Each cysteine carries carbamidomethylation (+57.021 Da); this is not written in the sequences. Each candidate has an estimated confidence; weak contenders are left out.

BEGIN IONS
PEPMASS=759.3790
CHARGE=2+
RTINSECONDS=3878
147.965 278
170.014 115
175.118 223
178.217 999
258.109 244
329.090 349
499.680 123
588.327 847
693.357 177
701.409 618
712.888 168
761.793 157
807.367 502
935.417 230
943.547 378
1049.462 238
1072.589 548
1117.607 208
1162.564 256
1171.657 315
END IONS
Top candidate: EGCVEK[GG]IGGWLR (confidence 0.99)
Monoisotopic mass: 1516.7456 Da | Precursor error: -1.4 ppm | Share of listed intensity explained: 47% | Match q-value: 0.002 | Protein: CD63 antigen (CD63, P08962) | Location: 189-200 | Organism: Homo sapiens | Precursor neutral mass: 1516.743 Da
Annotated peaks: 175.118 (y1+), 588.327 (y5+), 701.409 (y6+), 943.547 (y7+), 1072.589 (y8+), 1171.657 (y9+), 329.090 (b3-H2O+)

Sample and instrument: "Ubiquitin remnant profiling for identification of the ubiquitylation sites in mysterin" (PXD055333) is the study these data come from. This one is from Homo sapiens. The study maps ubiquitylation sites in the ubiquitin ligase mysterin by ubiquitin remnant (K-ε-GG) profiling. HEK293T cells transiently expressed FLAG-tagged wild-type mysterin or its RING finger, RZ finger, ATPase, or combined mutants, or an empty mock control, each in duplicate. Sample details: strain: HEK293T; material: cells; genotype: mysterin RZ finger mutant (H4509A) overexpression; extract: K-ε-GG ubiquitin remnant peptide enrichment. Cleavage enzyme: trypsin. Spectra were acquired by HCD fragmentation; the instrument was Orbitrap Fusion Lumos.